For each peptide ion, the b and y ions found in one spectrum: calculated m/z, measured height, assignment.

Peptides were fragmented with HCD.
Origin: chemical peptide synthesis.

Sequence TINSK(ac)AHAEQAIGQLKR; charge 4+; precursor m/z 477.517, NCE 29
175.12 | 11 <y1>
215.14 | 32 <b2>
301.19 | 12 <y5(2+)>
303.21 | 4 <y2>
329.18 | 2 <b3>
357.73 | 13 <y6(2+)>
393.25 | 2 <y7(2+)>
416.30 | 9 <y3>
441.25 | 2 <y12(3+)>
457.28 | 2 <y8(2+)>
497.95 | 7 <y13(3+)>
526.96 | 34 <y14(3+)>
544.36 | 10 <y4>
557.32 | 10 <y10(2+)>
564.98 | 82 <y15(3+)>
601.38 | 100 <y5>
602.67 | 6 <y16(3+)>
625.85 | 22 <y11(2+)>
661.37 | 35 <y12(2+)>
714.46 | 28 <y6>
746.42 | 28 <y13(2+)>
785.50 | 16 <y7>
789.94 | 22 <y14(2+)>
846.96 | 2 <y15(2+)>
913.56 | 2 <y8>
1042.60 | 4 <y9>
1113.64 | 5 <y10>

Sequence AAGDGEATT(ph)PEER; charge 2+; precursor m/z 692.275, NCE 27
143.08 | 22 <b2>
175.12 | 10 <y1>
200.10 | 8 <b3>
304.16 | 15 <y2>
315.13 | 33 <b4>
501.19 | 28 <b6>
530.26 | 95 <y4>
572.23 | 13 <b7>
621.24 | 28 <y11(2+)>
656.76 | 12 <y12(2+)>
673.28 | 10 <b8>
711.27 | 31 <y5>
812.32 | 58 <y6>
883.36 | 100 <y7>
1012.40 | 11 <y8>
1069.42 | 39 <y9>
1184.45 | 10 <y10>
1241.47 | 28 <y11>

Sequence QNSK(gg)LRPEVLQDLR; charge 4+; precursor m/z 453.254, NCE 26
175.12 | 10 <y1>
202.12 | 2 <y3(2+)>
243.11 | 4 <b2>
266.15 | 5 <y4(2+)>
288.20 | 53 <y2>
322.69 | 6 <y5(2+)>
356.52 | 2 <b8(3+)>
403.23 | 59 <y3>
421.24 | 2 <b6(2+)>
427.24 | 2 <b10(3+)>
485.27 | 2 <y8(2+)>
531.29 | 100 <y4>
534.28 | 19 <b8(2+)>
561.32 | 27 <y13(3+)>
563.32 | 2 <y9(2+)>
583.82 | 74 <b9(2+)>
619.86 | 2 <y10(2+)>
640.36 | 18 <b10(2+)>
644.37 | 14 <y5>
841.46 | 4 <b6>

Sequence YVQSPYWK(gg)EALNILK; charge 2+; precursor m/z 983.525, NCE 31
147.11 | 18 <y1>
260.20 | 34 <y2>
263.14 | 51 <b2>
373.28 | 14 <y3>
391.20 | 70 <b3>
478.23 | 33 <b4>
487.32 | 31 <y4>
600.41 | 16 <y5>
614.86 | 8 <y9(2+)>
671.45 | 28 <y6>
696.39 | 11 <y10(2+)>
744.91 | 100 <y11(2+)>
788.43 | 41 <y12(2+)>
800.49 | 47 <y7>
852.46 | 8 <y13(2+)>
901.99 | 7 <y14(2+)>
924.43 | 9 <b7>
1042.63 | 51 <y8>
1228.70 | 32 <y9>
1391.77 | 13 <y10>
1488.82 | 92 <y11>
1575.85 | 36 <y12>

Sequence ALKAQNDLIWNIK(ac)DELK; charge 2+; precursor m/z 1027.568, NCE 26
147.11 | 4 <y1>
185.13 | 4 <b2>
260.20 | 16 <y2>
313.22 | 13 <b3>
384.26 | 36 <b4>
389.24 | 16 <y3>
504.27 | 21 <y4>
512.32 | 18 <b5>
626.36 | 9 <b6>
674.37 | 39 <y5>
741.39 | 21 <b7>
787.46 | 13 <y6>
854.47 | 19 <b8>
897.97 | 3 <b15(2+)>
901.50 | 45 <y7>
935.51 | 49 <y15(2+)>
954.51 | 4 <b16(2+)>
967.56 | 36 <b9>
992.05 | 10 <y16(2+)>
1087.58 | 100 <y8>
1153.64 | 14 <b10>
1200.66 | 35 <y9>
1313.75 | 28 <y10>
1380.76 | 14 <b12>
1428.77 | 15 <y11>
1542.82 | 19 <y12>
1665.90 | 4 <b14>
1670.87 | 13 <y13>
1741.91 | 21 <y14>